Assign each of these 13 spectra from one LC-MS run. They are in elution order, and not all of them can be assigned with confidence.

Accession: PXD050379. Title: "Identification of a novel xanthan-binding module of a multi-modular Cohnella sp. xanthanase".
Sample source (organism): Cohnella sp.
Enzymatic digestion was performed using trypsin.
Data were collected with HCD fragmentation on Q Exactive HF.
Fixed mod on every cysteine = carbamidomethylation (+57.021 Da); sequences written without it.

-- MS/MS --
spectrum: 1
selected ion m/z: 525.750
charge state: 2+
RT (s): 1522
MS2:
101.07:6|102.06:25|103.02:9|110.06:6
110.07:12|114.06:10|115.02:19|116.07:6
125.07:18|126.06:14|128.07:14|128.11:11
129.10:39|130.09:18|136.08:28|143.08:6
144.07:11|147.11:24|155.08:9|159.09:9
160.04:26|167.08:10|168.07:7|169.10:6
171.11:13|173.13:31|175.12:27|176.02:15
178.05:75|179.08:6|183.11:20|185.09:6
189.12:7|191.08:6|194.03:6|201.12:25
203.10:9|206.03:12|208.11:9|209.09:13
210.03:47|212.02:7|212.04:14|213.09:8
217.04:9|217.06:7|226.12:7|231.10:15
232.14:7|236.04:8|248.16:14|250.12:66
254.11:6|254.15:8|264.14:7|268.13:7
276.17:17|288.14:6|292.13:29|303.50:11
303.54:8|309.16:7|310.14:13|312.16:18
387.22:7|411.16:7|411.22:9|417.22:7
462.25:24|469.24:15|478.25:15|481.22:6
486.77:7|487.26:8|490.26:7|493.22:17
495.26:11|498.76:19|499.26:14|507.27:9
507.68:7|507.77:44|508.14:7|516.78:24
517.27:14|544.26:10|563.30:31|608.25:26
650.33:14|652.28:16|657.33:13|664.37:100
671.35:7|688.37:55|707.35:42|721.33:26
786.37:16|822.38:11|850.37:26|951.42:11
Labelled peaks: 175.12 = y1 +R; 232.14 = y2 +G; 493.22 = y4 +NM(ox); 608.25 = y5 +D; 721.33 = y6 +I; 850.37 = y7 +E; 951.42 = y8 +T; 201.12 = b2 +VT; 657.33 = y6-CH4SO; 786.37 = y7-CH4SO; 183.11 = b2-H2O; 312.16 = b3-H2O; 173.13 = a2; 102.06 = immonium E
First choice: VTEIDNM(ox)GR - strong, 90%

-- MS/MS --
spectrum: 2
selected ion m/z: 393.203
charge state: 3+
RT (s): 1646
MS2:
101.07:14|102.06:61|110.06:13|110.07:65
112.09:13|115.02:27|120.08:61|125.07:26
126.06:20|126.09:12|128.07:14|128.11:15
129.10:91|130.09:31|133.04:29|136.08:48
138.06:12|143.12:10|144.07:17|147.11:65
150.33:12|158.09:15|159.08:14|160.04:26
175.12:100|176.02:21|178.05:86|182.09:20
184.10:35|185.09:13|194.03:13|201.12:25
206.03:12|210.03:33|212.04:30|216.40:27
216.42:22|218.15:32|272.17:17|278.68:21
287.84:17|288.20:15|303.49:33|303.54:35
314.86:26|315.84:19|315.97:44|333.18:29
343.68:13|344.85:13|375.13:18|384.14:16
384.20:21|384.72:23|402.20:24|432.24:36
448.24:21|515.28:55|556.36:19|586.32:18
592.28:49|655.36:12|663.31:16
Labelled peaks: none made
First choice: unidentified

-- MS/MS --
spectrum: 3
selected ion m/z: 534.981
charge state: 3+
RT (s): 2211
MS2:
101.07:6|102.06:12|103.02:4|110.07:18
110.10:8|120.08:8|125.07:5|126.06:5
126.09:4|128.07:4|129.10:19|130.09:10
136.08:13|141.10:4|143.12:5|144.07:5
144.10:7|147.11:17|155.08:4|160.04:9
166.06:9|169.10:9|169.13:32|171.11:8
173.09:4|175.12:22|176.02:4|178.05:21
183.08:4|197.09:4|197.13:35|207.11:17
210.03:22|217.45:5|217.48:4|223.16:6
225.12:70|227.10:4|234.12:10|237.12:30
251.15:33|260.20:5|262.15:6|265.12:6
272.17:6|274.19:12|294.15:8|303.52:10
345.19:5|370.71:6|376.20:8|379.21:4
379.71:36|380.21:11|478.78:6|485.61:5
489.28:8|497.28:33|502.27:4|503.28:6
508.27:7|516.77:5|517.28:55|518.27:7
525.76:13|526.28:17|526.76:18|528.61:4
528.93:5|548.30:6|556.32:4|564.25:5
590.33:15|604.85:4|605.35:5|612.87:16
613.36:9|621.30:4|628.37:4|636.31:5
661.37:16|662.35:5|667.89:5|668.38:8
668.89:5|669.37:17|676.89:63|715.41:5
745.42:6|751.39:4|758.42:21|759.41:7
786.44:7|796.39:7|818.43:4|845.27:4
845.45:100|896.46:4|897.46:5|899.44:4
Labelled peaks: 175.12 = y1 +R; 262.15 = y2 +S; 518.27 = y5 +GQA; 556.32 = y10(2+); 612.87 = y11(2+) +I; 676.89 = y12(2+) +Q; 745.42 = y13(2+) +H; 497.28 = y13(3+); 251.15 = b2 +LH; 379.21 = b3 +Q; 667.89 = y12-H2O(2+); 668.38 = y12-NH3(2+); 223.16 = a2; 101.07 = immonium Q; 110.07 = immonium H
First choice: LHQIRPLNIGQASR - strong, 90%

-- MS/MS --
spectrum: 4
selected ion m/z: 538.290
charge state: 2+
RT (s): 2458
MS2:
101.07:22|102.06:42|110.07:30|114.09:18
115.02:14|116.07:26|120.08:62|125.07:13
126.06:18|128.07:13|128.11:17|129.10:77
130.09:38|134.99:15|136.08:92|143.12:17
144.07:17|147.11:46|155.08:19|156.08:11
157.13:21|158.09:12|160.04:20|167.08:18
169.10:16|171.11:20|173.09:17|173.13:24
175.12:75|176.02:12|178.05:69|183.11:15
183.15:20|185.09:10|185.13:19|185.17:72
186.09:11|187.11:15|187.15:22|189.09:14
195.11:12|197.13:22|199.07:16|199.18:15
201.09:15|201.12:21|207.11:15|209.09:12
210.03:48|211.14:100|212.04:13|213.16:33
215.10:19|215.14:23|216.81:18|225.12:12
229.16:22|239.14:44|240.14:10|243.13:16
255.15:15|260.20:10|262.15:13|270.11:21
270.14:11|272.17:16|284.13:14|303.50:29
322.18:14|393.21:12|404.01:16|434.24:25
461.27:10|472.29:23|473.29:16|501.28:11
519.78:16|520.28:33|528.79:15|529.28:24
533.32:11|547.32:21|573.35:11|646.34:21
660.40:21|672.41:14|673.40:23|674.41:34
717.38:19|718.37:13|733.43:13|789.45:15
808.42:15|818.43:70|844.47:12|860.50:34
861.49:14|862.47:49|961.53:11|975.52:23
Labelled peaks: none made
First choice: no reliable match

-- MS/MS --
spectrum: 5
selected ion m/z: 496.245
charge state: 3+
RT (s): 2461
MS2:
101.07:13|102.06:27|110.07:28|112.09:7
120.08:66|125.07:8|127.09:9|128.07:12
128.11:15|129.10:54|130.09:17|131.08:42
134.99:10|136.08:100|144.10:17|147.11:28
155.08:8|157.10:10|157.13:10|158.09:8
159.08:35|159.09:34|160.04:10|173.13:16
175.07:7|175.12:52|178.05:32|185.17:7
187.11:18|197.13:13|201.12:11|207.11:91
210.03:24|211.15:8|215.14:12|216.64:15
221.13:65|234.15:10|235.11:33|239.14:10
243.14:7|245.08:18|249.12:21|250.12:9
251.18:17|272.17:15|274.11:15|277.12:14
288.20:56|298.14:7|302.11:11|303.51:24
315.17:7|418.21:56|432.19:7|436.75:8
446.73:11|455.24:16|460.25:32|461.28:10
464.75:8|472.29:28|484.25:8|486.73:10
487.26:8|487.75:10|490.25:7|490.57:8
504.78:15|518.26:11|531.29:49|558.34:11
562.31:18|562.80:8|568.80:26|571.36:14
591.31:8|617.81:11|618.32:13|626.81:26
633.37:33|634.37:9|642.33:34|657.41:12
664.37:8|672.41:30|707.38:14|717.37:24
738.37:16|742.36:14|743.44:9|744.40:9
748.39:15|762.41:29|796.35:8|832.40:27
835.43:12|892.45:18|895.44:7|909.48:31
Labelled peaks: 175.12 = y1 +R; 461.28 = y4 +GTK; 633.37 = y6 +AT; 762.41 = y7 +E; 909.48 = y8 +F; 455.24 = y8(2+); 504.78 = y9(2+) +V; 626.81 = y11(2+) +ED; 418.21 = y11(3+); 235.11 = b2 +AY; 158.09 = y1-NH3; 744.40 = y7-H2O; 892.45 = y8-NH3; 446.73 = y8-NH3(2+); 617.81 = y11-H2O(2+); 207.11 = a2; 490.57 = precursor-NH3(3+); 102.06 = immonium E; 112.09 = immonium R-NH3; 120.08 = immonium F; 136.08 = immonium Y; 618.32 = y11-H2O(2+) 13C
First choice: AYEDVFEATGTKR - strong, 95%

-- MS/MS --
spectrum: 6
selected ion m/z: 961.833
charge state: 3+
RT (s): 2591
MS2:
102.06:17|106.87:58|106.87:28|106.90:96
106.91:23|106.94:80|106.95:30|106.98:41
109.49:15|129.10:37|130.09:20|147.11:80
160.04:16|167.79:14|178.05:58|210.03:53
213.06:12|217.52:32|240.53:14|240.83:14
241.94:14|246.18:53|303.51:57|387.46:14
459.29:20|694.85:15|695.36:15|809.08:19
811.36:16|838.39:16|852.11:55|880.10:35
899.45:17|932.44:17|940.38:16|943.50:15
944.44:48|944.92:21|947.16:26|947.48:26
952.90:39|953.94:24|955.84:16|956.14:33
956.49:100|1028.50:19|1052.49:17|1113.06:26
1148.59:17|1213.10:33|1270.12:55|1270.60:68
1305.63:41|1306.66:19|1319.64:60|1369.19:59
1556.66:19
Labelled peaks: 147.11 = y1 +K; 246.18 = y2 +V; 459.29 = y4 +NV; 852.11 = y23(3+); 899.45 = b8; 1028.50 = b9 +E; 694.85 = b12(2+) +FNV; 1113.06 = b20(2+); 1148.59 = b21(2+) +A; 1213.10 = b22(2+) +E; 1270.12 = b23(2+) +N; 1319.64 = b24(2+) +V; 1369.19 = b25(2+) +V; 129.10 = y1-H2O; 130.09 = y1-NH3; 956.14 = precursor-NH3(3+); 102.06 = immonium E; 695.36 = b12(2+) 13C
First choice: TLDEGQRVEFNVVQGNRGPQAENVVK - strong, 90%

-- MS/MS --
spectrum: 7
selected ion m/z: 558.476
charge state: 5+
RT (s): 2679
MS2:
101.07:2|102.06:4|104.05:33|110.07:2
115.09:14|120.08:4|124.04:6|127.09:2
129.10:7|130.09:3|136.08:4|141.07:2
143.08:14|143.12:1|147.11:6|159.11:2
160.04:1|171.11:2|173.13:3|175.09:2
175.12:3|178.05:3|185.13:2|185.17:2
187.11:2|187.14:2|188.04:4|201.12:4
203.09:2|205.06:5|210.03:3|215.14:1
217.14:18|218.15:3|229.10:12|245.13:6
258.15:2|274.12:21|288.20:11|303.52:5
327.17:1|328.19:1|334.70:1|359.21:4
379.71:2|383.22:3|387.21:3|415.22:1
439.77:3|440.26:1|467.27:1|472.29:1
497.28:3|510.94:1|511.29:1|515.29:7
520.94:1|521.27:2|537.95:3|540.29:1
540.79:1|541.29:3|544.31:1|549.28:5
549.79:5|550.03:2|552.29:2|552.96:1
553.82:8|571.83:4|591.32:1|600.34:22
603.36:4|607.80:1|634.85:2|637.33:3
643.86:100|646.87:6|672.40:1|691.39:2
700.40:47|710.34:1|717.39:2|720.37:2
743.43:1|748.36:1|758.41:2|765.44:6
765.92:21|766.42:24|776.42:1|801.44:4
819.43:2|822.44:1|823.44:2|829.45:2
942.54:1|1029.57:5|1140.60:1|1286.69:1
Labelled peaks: 175.12 = y1 +R; 288.20 = y2 +L; 334.70 = y5(2+) +HKD; 765.44 = y6 +P; 383.22 = y6(2+); 439.77 = y7(2+) +L; 497.28 = y8(2+) +D; 553.82 = y9(2+) +L; 603.36 = y10(2+) +V; 646.87 = y11(2+) +S; 205.06 = b2 +GM(ox); 141.07 = b2-CH4SO; 101.07 = immonium Q; 104.05 = immonium M; 110.07 = immonium H; 136.08 = immonium Y
First choice: GM(ox)MTTIHSYTNDQSVLDLPHKDLR - strong, 85%

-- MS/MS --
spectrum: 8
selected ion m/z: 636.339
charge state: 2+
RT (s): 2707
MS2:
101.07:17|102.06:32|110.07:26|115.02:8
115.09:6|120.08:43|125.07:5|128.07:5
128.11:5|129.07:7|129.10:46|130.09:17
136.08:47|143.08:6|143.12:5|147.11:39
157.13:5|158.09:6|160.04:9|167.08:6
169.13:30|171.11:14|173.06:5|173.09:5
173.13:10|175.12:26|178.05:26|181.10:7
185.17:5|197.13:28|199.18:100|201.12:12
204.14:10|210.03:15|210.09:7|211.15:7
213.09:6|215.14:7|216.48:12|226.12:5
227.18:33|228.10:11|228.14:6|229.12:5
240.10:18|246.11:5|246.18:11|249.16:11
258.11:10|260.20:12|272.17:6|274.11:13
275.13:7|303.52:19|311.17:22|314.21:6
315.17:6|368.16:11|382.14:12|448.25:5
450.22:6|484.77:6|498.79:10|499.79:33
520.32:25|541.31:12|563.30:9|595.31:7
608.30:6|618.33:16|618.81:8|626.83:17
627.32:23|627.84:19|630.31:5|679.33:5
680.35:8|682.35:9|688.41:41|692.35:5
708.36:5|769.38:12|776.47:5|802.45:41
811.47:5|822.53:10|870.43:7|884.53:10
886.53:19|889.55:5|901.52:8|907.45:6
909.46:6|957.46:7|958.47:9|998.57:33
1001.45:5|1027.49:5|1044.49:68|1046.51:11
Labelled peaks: 147.11 = y1 +K; 260.20 = y2 +L; 520.32 = y4 +PY; 688.41 = y6 +PA; 802.45 = y7 +N; 901.52 = y8 +V; 998.57 = y9 +P; 499.79 = y9(2+); 173.06 = b2 +DG; 274.11 = b3 +T; 129.10 = y1-H2O; 130.09 = y1-NH3; 541.31 = y10-H2O(2+); 246.11 = a3; 627.32 = precursor-H2O(2+); 311.17 = internal-PVN; 136.08 = immonium Y
First choice: DGTPVNPAPYLK - very strong, 98%

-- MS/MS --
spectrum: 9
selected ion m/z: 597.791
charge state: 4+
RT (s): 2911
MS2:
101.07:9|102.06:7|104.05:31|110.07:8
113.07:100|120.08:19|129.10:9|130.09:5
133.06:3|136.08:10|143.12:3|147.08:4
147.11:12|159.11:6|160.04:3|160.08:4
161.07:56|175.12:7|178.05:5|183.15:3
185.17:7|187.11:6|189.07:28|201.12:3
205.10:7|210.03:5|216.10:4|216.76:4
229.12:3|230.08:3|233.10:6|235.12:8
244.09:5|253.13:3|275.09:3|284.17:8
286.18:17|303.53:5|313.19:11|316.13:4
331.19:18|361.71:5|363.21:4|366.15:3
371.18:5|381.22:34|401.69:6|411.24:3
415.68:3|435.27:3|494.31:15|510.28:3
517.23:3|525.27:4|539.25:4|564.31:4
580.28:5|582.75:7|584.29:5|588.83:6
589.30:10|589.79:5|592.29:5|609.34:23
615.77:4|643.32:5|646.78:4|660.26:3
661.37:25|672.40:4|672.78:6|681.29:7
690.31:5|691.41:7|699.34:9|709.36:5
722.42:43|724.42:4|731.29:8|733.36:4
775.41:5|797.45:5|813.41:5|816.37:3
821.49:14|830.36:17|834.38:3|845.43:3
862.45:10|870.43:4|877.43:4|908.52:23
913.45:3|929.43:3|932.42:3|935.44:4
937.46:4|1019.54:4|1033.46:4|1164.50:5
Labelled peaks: 147.11 = y1 +K; 284.17 = y2 +H; 381.22 = y3 +P; 494.31 = y4 +L; 609.34 = y5 +D; 722.42 = y6 +L; 361.71 = y6(2+); 821.49 = y7 +V; 411.24 = y7(2+); 908.52 = y8 +S; 877.43 = y15(2+); 189.07 = b2 +GM; 129.10 = y1-H2O; 130.09 = y1-NH3; 363.21 = y3-H2O; 510.28 = y9-NH3(2+); 161.07 = a2; 101.07 = immonium Q; 104.05 = immonium M; 110.07 = immonium H; 136.08 = immonium Y
First choice: GMMTTIHSYTNDQSVLDLPHK - very strong, 99%

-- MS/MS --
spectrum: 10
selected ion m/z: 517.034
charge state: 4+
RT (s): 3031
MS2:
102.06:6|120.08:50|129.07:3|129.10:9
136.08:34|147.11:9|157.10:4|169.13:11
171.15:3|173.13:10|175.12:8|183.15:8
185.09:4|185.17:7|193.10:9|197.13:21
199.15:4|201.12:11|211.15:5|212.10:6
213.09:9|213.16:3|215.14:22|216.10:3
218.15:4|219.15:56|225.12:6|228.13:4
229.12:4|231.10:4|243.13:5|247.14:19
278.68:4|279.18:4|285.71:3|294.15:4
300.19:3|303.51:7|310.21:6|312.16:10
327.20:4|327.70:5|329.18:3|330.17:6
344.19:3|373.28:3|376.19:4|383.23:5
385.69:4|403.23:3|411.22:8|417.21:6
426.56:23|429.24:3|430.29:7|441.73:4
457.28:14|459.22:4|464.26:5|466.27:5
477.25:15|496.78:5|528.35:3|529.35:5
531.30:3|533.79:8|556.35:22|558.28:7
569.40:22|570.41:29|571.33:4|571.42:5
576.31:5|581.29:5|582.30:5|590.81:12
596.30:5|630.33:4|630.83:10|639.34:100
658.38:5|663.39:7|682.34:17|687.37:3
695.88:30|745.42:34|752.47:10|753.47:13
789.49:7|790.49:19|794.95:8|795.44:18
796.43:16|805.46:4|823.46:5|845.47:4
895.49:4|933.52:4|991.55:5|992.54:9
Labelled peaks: 175.12 = y1 +R; 430.29 = y3 +RV; 441.73 = y7(2+); 477.25 = y8(2+) +A; 533.79 = y9(2+) +I; 590.81 = y10(2+) +N; 639.34 = y11(2+) +P; 426.56 = y11(3+); 695.88 = y12(2+) +L; 464.26 = y12(3+); 745.42 = y13(2+) +V; 794.95 = y14(2+) +V; 845.47 = y15(2+) +T; 247.14 = b2 +FV; 376.19 = b3 +E; 576.31 = b5 +TV; 582.30 = y10-NH3(2+); 630.33 = y11-H2O(2+); 630.83 = y11-NH3(2+); 687.37 = y12-NH3(2+); 219.15 = a2; 171.15 = internal-VV-CO; 173.13 = internal-TV-CO; 183.15 = internal-LP-CO; 185.17 = internal-VL-CO; 199.15 = internal-VV; 201.12 = internal-TV; 211.15 = internal-LP; 212.10 = internal-PN; 213.09 = internal-ET-H2O; 213.16 = internal-VL; 228.13 = internal-NI; 229.12 = internal-VE; 231.10 = internal-ET; 300.19 = internal-TVV; 310.21 = internal-VLP; 312.16 = internal-VET-H2O; 330.17 = internal-VET; 102.06 = immonium E; 120.08 = immonium F
First choice: FVETVVLPNIAHEADRVR - very strong, 99%

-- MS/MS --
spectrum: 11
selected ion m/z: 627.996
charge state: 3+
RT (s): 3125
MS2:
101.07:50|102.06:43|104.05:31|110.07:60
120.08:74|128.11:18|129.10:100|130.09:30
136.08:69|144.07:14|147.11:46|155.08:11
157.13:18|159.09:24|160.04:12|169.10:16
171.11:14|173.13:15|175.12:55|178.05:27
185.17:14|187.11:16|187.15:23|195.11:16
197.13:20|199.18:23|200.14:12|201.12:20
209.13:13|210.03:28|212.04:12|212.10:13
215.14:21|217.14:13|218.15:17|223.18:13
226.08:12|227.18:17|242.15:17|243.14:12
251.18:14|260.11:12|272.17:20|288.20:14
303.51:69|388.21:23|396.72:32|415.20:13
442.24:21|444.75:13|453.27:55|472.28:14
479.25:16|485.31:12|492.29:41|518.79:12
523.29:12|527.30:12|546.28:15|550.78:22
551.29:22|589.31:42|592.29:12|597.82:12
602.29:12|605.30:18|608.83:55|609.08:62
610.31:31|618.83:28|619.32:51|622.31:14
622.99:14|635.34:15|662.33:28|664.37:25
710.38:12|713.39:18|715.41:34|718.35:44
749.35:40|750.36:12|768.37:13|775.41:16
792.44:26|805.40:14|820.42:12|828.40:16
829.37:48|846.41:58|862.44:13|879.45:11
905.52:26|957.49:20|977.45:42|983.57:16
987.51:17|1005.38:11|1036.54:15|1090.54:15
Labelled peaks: 147.11 = y1 +K; 218.15 = y2 +A; 442.24 = y4 +SH; 589.31 = y5 +F; 718.35 = y6 +E; 846.41 = y7 +Q; 977.45 = y8 +M; 1090.54 = y9 +L; 551.29 = b5; 664.37 = b6 +L; 792.44 = b7 +Q; 396.72 = b7(2+); 905.52 = b8 +L; 453.27 = b8(2+); 518.79 = b9(2+) +M; 129.10 = y1-H2O; 130.09 = y1-NH3; 200.14 = y2-H2O; 201.12 = y2-NH3; 828.40 = y7-H2O; 829.37 = y7-NH3; 415.20 = y7-NH3(2+); 169.10 = b2-NH3; 775.41 = b7-NH3; 388.21 = b7-NH3(2+); 444.75 = b8-NH3(2+); 492.29 = internal-HLLQ; 101.07 = immonium Q; 102.06 = immonium E; 104.05 = immonium M; 110.07 = immonium H; 120.08 = immonium F
First choice: GKDHLLQLMQEFSHAK - very strong, 99%

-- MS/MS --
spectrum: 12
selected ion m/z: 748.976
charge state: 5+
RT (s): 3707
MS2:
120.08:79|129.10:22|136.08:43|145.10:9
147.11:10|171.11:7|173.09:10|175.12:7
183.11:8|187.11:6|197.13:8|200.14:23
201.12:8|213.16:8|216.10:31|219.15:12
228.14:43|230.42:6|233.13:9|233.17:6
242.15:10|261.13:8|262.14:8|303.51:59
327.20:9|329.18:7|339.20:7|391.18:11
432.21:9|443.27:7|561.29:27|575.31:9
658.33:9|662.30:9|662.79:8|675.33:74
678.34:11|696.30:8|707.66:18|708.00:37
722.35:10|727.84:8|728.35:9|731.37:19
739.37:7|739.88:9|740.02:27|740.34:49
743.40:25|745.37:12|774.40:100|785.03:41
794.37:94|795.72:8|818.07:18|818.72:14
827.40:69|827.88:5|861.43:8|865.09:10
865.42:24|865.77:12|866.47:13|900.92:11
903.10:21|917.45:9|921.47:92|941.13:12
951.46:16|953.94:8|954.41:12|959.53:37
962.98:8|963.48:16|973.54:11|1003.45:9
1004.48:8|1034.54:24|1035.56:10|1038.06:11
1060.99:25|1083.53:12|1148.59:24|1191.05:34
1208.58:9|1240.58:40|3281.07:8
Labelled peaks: 147.11 = y1 +K; 262.14 = y2 +D; 391.18 = y3 +E; 561.29 = y5 +GI; 675.33 = y6 +N; 774.40 = y7 +V; 921.47 = y8 +F; 1034.54 = y9 +L; 1148.59 = y10 +N; 432.21 = b4; 827.88 = b14(2+); 1060.99 = b18(2+); 707.66 = b18(3+); 740.02 = b19(3+) +P; 1191.05 = b20(2+) +Y; 794.37 = b20(3+); 1240.58 = b21(2+) +V; 827.40 = b21(3+); 865.09 = b22(3+) +I; 903.10 = b23(3+) +N; 129.10 = y1-H2O; 745.37 = precursor-H2O(5+); 171.11 = internal-GI; 200.14 = internal-LN-CO; 213.16 = internal-VL; 228.14 = internal-LN; 233.13 = internal-PY-CO; 261.13 = internal-PY; 327.20 = internal-VLN; 120.08 = immonium F; 136.08 = immonium Y; 708.00 = b18(3+) 13C; 865.42 = b22(3+) 13C
First choice: TSKDPDRAM(ox)M(ox)VLNYLHTDPYVINLFVNGIEDK - strong, 90%

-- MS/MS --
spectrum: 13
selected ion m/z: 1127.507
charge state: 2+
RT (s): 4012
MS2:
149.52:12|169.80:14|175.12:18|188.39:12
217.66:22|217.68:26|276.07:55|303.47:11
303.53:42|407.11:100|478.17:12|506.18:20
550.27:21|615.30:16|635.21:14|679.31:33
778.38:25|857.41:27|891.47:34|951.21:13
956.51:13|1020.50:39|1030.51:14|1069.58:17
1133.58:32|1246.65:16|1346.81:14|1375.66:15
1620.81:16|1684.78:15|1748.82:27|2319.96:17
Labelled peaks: 175.12 = y1 +R; 550.27 = y4 +M(ox)EV; 679.31 = y5 +E; 778.38 = y6 +V; 891.47 = y7 +L; 1020.50 = y8 +E; 1133.58 = y9 +L; 1246.65 = y10 +L; 1748.82 = y14; 276.07 = b2 +CD; 407.11 = b3 +M; 506.18 = b4 +V; 635.21 = b5 +E; 956.51 = y8-CH4SO
First choice: CDMVEDEELLELVEM(ox)EVR - very strong, 99%